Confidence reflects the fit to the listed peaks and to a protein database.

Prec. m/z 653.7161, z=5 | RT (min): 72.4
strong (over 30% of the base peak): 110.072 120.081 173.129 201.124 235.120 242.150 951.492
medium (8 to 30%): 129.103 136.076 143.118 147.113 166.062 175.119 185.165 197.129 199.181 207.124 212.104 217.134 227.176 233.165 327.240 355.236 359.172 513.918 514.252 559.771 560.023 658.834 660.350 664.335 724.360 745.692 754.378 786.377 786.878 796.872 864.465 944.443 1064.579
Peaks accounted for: 110.07 -> imm H | 120.08 -> imm F | 136.08 -> imm Y | 173.13 -> a2 | 175.12 -> y1 | 201.12 -> b2 | 212.10 -> int(GPG) | 359.17 -> int(PFN) | 660.35 -> b7 | 745.69 -> y18+++ | 754.38 -> y12-CH4SO++ | 786.38 -> y12++ | 786.88 -> y12++ isotope
Hits: {"LSPHPAGPGESPFNAPHPYVNPHM[+15.9949]EHYLR": 0.60, "another sequence or form": 0.40}

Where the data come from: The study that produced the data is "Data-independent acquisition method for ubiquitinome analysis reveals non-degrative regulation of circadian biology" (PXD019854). Sample origin: Homo sapiens. The sample: strain: U2OS; material: cells; treatment: MG132 (proteasome inhibitor); dose: 10 µM; time: 4 h; medium: DMEM with 10% fetal bovine serum; extract: diGly (K-ε-GG) antibody enrichment; fraction: pool P1. The peptides result from digestion with trypsin. Fragment spectra were generated by HCD and measured on Q Exactive.